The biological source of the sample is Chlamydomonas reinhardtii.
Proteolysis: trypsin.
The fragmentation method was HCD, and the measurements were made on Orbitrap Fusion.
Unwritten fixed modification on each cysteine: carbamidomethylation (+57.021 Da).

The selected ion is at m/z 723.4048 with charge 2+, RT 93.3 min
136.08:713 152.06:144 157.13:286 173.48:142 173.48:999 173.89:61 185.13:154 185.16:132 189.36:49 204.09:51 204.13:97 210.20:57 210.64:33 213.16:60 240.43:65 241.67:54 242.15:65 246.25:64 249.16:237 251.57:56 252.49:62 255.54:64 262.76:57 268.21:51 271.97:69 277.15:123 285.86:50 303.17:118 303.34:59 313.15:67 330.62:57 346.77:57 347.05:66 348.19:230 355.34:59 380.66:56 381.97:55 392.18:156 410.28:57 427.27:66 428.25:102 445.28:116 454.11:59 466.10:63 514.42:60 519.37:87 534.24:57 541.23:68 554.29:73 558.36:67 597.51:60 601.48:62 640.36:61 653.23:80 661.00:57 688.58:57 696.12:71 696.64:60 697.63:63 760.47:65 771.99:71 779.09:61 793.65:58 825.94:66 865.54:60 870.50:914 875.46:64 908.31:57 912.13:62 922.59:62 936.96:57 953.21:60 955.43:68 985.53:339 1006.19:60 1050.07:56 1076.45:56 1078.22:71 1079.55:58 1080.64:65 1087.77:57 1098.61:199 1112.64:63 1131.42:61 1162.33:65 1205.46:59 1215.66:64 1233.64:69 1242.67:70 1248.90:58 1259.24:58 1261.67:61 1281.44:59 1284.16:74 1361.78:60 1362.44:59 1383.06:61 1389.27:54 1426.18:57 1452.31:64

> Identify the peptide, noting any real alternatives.
ALYLDPNTIQLGK
Confidence: 99%

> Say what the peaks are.
204.13 is y2, 445.28 is y4, 558.36 is y5, 870.50 is y8, 985.53 is y9, 1098.61 is y10, 1261.67 is y11, 185.13 is b2, 348.19 is b3, 1242.67 is b11, 427.27 is y4-H2O, 428.25 is y4-NH3, 157.13 is a2, 313.15 is int(PNT), 392.18 is int(YLD), 554.29 is int(PNTIQ), 136.08 is imm Y

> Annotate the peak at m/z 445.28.
That peak, m/z 445.28, is y4: the last 4 residues (QLGK), charge 1+.

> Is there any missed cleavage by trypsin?
The peptide contains none.